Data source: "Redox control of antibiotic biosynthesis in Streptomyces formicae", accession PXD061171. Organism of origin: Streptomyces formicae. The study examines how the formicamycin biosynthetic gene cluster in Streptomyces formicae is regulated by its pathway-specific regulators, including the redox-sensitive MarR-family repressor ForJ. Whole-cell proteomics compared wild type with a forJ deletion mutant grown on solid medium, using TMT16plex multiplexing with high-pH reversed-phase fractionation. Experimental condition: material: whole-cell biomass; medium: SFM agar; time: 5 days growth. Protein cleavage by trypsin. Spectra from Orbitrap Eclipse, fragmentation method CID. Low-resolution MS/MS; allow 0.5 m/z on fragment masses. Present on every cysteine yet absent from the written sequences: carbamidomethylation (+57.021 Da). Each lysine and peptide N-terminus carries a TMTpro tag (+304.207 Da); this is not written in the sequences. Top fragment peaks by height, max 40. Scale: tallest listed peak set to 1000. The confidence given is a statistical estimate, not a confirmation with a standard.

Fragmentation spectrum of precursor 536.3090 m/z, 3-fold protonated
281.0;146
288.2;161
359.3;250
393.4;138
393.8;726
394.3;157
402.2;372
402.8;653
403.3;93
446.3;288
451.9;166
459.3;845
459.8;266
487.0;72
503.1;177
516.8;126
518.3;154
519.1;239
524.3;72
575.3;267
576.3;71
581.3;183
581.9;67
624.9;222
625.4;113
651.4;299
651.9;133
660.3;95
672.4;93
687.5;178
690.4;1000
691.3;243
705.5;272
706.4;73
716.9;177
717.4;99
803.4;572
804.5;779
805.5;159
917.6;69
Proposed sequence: LWTVLDESALR
Conf.: almost certain, 99%
Modifications: only the fixed ones; Error: +0.0 ppm; Share of listed intensity explained: 68%; Backbone bonds with an ion: 8 of 10; Protein's organism: Streptomyces formicae; Measured neutral mass: 1605.905 Da; Stretches of unproven order: L1-T3
Interpreted peaks: 288.2 y2; 359.3 y3; 446.3 y4; 575.3 y5; 690.4 y6; 803.4 y7; 402.2 y7^2; 451.9 y8^2; 705.5 b3; 804.5 b4; 917.6 b5; 459.3 b5^2; 516.8 b6^2; 581.3 b7^2; 624.9 b8^2; 660.3 b9^2; 716.9 b10^2; 672.4 y6-H2O; 393.4 y7-H2O^2; 687.5 b3-H2O; 651.4 b9-H2O^2; 691.3 y6 13C; 706.4 b3 13C; 805.5 b4 13C